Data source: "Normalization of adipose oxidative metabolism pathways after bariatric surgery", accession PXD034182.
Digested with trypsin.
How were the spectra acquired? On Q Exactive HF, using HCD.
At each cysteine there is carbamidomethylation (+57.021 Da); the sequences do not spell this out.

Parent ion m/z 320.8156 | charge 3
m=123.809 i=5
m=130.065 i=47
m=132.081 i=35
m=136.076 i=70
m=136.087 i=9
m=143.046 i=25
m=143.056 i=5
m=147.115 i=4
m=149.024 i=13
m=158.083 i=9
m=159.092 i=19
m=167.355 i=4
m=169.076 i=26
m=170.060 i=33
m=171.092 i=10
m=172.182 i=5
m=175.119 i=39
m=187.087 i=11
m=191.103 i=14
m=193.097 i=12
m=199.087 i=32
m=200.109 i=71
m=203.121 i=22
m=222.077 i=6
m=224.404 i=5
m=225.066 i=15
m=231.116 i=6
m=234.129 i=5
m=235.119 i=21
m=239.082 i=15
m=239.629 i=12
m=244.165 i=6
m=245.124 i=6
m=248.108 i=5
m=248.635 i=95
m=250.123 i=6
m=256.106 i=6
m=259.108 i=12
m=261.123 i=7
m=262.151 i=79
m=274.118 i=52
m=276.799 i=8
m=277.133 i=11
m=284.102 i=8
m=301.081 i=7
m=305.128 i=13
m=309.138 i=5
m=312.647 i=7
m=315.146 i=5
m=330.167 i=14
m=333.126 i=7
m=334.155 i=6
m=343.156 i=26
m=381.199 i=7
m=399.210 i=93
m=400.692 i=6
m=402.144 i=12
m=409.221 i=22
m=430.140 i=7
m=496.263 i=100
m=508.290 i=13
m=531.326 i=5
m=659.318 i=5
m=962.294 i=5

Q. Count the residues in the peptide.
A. It has 7 residues.

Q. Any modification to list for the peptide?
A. None.

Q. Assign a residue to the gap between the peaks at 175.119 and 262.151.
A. Between the peaks lies a gap of 87.032, matching serine (S), for which the residue mass is 87.032.

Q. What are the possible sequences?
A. DWYPHSR (firm)

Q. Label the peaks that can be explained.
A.
* 136.076 = Imm-Y
* 159.092 = Imm-W
* 175.119 = y1
* 191.103 = y3-H2O++
* 200.109 = y3++
* 235.119 = internal PH
* 239.629 = y4-H2O++
* 245.124 = y2-NH3
* 248.635 = y4++
* 261.123 = internal YP
* 262.151 = y2
* 274.118 = a2
* 284.102 = b2-H2O
* 330.167 = y5++
* 381.199 = y3-H2O
* 399.210 = y3
* 496.263 = y4